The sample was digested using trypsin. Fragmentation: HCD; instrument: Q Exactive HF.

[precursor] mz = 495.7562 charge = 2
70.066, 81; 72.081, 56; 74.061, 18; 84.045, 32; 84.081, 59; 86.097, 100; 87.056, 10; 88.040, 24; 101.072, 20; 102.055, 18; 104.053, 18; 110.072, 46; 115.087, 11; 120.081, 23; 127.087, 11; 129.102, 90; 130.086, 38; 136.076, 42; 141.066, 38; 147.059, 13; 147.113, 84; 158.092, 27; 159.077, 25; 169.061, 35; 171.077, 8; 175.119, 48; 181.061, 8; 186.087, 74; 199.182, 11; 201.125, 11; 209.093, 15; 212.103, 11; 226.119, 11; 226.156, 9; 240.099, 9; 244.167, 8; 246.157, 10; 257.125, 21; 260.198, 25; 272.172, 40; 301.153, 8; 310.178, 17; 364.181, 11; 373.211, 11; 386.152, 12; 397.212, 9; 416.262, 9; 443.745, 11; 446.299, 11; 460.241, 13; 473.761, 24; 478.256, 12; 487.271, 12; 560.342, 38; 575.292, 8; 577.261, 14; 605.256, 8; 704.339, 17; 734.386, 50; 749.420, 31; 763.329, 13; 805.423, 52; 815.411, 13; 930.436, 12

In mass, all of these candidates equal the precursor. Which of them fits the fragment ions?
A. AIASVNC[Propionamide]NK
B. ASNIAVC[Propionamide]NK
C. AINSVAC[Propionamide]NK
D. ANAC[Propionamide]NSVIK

It is D, ANAC[Propionamide]NSVIK. Compare the matched b and y ions: 2 for A, 3 for B, 2 for C and 9 for D.

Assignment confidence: 90%
Marked peaks:
m/z 72.081: imm(V)
m/z 84.081: imm(K-17)
m/z 86.097: imm(L/I)
m/z 87.056: imm(N)
m/z 129.102: y1-18
m/z 130.086: y1-17
m/z 147.113: y1
m/z 158.092: a2
m/z 169.061: b2-17
m/z 186.087: b2
m/z 240.099: b3-17
m/z 257.125: b3
m/z 260.198: y2
m/z 301.153: NSV internal
m/z 446.299: y4
m/z 460.241: y8^2
m/z 560.342: y5
m/z 734.386: y6
m/z 805.423: y7